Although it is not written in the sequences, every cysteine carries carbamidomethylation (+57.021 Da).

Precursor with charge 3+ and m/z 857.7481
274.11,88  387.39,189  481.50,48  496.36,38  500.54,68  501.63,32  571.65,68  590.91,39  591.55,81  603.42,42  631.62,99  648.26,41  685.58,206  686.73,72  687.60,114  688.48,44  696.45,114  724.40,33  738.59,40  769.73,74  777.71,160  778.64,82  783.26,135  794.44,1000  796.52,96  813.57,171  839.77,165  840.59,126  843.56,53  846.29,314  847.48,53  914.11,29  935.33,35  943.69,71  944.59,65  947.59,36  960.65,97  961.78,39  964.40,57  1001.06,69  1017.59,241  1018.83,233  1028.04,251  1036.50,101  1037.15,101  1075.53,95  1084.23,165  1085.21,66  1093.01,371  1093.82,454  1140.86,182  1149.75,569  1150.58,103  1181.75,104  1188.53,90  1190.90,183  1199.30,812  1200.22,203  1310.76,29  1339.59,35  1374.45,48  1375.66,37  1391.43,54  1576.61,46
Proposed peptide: [+42.0106]-QNCDQFEKLGEYGFQNALIVR
Conf.: low
Neutral mass: 2570.222 Da
Peak labels:
y2: 274.11
y3: 387.39
y4: 500.54
y5: 571.65
y6: 685.58
y7: 813.57
y8: 960.65
y9: 1017.59
y10^2: 590.91
b7: 964.40
b9^2: 603.42
b10^2: 631.62
b11^2: 696.45
b12^2: 777.71
b16^2: 1001.06
b17^2: 1036.50
b18^2: 1093.01
b19^2: 1149.75
b20^2: 1199.30
y7-17: 796.52
y8-17: 943.69
b8-17: 1075.53
b9-17: 1188.53
b11-18^2: 687.60
b18-18^2: 1084.23
b19-18^2: 1140.86
y6 13C: 686.73
y8 13C: 961.78

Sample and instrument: The sample is from Homo sapiens. Sample details: strain: MCF-7; material: cells; extract: immunoprecipitate, in-gel trypsin digest. The protease used was trypsin. Fragment tolerance: 0.5 m/z.